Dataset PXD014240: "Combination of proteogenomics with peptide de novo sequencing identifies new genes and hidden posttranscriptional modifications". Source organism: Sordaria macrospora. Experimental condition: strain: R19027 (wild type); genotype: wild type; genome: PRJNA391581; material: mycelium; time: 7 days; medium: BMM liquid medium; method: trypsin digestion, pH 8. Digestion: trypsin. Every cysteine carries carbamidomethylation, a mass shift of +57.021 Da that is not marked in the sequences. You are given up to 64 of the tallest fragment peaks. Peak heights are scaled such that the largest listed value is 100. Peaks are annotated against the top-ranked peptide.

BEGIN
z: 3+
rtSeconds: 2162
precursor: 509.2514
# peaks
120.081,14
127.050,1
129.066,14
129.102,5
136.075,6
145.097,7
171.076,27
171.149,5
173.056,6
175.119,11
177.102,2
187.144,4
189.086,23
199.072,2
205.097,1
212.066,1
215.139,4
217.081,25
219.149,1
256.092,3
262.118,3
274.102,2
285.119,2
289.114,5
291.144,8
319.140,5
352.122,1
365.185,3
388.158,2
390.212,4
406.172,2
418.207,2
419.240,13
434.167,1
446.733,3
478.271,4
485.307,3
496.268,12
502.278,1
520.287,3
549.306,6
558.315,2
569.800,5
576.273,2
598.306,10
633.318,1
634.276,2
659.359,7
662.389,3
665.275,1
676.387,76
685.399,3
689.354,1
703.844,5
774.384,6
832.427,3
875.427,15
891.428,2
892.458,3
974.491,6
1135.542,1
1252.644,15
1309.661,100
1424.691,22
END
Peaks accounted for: F immonium (120.081); DG internal (173.056); y1 (175.119); GF-CO internal (177.102); a2 (189.086); b2-H2O (199.072); GF internal (205.097); b2 (217.081); b3-H2O (256.092); GGF internal (262.118); b3 (274.102); GGGF internal (319.140); y3 (419.240); y7++ (446.733); y8++ (496.268); TRPF internal (502.278); y4-NH3 (558.315); y9++ (569.800); y10++ (598.306); b7 (634.276); y5-NH3 (659.359); y5 (676.387); y13-H2O++ (703.844); y6-NH3 (774.384); y7-NH3 (875.427); y7 (892.458); y8-NH3 (974.491); y11 (1252.644); y12 (1309.661); y13 (1424.691)
Top hit: TDGGGFVTDTRPFR 0.99
Modifications: none
Error: +0.2 ppm
Precursor neutral mass: 1524.732 Da